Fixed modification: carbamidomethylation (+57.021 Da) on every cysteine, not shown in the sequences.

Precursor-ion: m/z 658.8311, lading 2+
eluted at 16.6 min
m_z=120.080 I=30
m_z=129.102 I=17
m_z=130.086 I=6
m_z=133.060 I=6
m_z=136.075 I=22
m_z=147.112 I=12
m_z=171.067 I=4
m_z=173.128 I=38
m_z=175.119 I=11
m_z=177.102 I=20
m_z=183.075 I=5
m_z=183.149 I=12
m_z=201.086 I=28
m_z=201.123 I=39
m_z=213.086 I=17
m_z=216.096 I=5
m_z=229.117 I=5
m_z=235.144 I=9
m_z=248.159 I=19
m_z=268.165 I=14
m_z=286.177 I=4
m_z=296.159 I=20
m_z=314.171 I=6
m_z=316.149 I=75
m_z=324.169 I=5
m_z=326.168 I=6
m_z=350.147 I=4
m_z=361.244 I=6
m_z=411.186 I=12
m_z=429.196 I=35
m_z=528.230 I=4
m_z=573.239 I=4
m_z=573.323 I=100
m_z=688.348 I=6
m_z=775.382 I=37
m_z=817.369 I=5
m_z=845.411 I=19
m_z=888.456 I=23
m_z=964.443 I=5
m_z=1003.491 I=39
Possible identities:
1) (ac)-ASLDISDPDITK: 0.99
Calculated monoisotopic mass: 1315.6507 Da
Precursor mass error: -2.3 ppm
Share of listed intensity explained: 75%
Bonds covered: 9 of 11
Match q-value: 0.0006
From protein: Drebrin-like protein (abpE-1, Q557J6)
Position in protein: 2-13
Observed mass: 1315.648 Da
Annotated peaks: y1-H2O 129.102 | y1-NH3 130.086 | y1 147.112 | int. SL-CO 173.128 | b2-H2O 183.075 | b2 201.086 | int. SL 201.123 | int. DP 213.086 | int. LD 229.117 | y2 248.159 | a3 286.177 | b3-H2O 296.159 | b3 314.171 | int. SLD 316.149 | int. PDI 326.168 | y3 361.244 | b4-H2O 411.186 | b4 429.196 | y5 573.323 | y6 688.348 | y7 775.382 | y8 888.456 | y9 1003.491

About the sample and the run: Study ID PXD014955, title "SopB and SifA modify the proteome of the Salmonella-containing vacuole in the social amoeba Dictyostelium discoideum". Species in the dataset: Dictyostelium discoideum and Salmonella enterica subsp. enterica serovar Typhimurium str. 14028S. The sample: fraction: gel slice 4. Digestion enzyme: trypsin. Instrument: Q Exactive (fragmentation by HCD).